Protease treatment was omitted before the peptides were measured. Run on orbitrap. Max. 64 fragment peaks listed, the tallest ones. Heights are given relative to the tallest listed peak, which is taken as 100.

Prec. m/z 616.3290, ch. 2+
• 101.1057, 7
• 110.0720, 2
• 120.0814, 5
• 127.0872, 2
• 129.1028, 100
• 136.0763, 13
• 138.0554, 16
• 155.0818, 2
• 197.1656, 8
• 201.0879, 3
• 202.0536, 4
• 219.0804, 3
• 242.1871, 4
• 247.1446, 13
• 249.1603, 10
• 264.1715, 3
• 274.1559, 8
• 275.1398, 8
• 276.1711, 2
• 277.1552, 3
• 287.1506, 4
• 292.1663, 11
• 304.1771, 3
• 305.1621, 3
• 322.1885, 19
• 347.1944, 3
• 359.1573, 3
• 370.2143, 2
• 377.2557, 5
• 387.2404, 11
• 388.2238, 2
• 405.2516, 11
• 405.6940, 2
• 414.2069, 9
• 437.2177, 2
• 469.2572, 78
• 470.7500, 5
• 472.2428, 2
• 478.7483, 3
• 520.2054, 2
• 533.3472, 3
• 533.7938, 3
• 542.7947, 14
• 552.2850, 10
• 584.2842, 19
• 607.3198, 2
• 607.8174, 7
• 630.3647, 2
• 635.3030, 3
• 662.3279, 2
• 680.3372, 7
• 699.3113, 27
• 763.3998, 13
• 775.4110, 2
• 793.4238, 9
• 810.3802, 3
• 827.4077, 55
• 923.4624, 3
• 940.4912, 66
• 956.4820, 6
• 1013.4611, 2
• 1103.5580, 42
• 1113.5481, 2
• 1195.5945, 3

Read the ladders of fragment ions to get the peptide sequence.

With m/z 616.3290 and charge 2+, the precursor has a neutral mass of 1230.643 Da.

The y series goes from the C-terminus, and its starting value is water plus a proton (19.018):
y2 322.1885: +303.1707 = a mass that would fit F + R
y3 469.2572: +147.0687 = F
y4 584.2842: +115.0270 = D
y5 699.3113: +115.0271 = D
y6 827.4077: +128.0964 = K
y7 940.4912: +113.0835 = L/I
y8 1103.5580: +163.0668 = Y
Gap from the last y ion to MH+: 128.09 = K

b-ion ladder, read starting at the N-terminus, from a single proton (1.007):
b2 292.1663: +291.1590 = a mass that would fit K + Y
b3 405.2516: +113.0853 = L/I
b4 533.3472: +128.0956 = K
b6 763.3998: +230.0526 = a gap consistent with D + D
Remaining mass between the last b ion and MH+ - H2O: 450.24 = a stretch that the mass alone does not identify

From these steps alone: KYLKDDF<303.1707>. Each L may be isoleucine.

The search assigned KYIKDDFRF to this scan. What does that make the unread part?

RF accounts for the 303.1707 gap (calc. 303.170).
Peptide mass: 1230.640 Da (calculated).

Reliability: secure
Annotation:
* 101.1057 = a1
* 120.0814 = immonium F
* 136.0763 = immonium Y
* 242.1871 = int(IK)
* 249.1603 = int(YI-CO)
* 264.1715 = a2
* 274.1559 = b2-H2O
* 275.1398 = b2-NH3
* 277.1552 = int(YI)
* 292.1663 = b2
* 304.1771 = y2-H2O
* 305.1621 = y2-NH3
* 322.1885 = y2
* 359.1573 = int(KDD)
* 377.2557 = a3
* 387.2404 = b3-H2O
* 388.2238 = b3-NH3
* 405.2516 = b3
* 405.6940 = y6-NH3^2
* 414.2069 = y6^2
* 469.2572 = y3
* 470.7500 = y7^2
* 472.2428 = int(IKDD)
* 533.3472 = b4
* 533.7938 = b8^2
* 552.2850 = y8^2
* 584.2842 = y4
* 607.3198 = precursor-H2O^2
* 607.8174 = precursor-NH3^2
* 630.3647 = b5-H2O
* 699.3113 = y5
* 763.3998 = b6
* 810.3802 = y6-NH3
* 827.4077 = y6
* 923.4624 = y7-NH3
* 940.4912 = y7
* 1103.5580 = y8